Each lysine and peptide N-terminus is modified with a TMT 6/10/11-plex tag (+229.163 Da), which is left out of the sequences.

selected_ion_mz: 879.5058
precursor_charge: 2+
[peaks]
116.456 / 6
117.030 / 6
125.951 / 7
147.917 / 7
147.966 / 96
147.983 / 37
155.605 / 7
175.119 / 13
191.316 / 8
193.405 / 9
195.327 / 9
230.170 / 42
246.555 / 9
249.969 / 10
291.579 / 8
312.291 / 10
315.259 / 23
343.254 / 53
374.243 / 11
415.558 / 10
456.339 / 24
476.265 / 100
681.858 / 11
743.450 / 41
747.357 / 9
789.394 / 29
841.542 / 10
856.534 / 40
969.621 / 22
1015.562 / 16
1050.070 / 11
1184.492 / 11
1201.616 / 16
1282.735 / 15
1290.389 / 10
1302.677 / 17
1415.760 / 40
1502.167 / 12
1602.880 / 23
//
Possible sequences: {"LLTGELLPTDGMIR": "99%"}
Chemical formula: C75[13C]4H137N18[15N]O23S
Mass error: +0.6 ppm
Share of listed intensity explained: 59%
Protein: ATP-binding cassette sub-family F member 2 (ABCF2, A0A8C0QAG4)
Location: 494-507
Precursor neutral mass: 1756.997 Da
Stretches of unproven order: G4-E5, P8-D10, G11-I13
Peak labels: 175.119 (y1); 230.170 (intact tag); 315.259 (a1); 343.254 (b1); 456.339 (b2); 476.265 (y4); 743.450 (b5); 789.394 (y7); 856.534 (b6); 969.621 (b7); 1015.562 (y9); 1201.616 (y11); 1282.735 (b10); 1302.677 (y12); 1415.760 (y13)

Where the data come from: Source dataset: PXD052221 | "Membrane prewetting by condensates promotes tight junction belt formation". Source organism: Canis lupus familiaris. Experimental condition: strain: MDCK-II. The peptides result from digestion with trypsin. Mass spectrometer used: Orbitrap Fusion Lumos.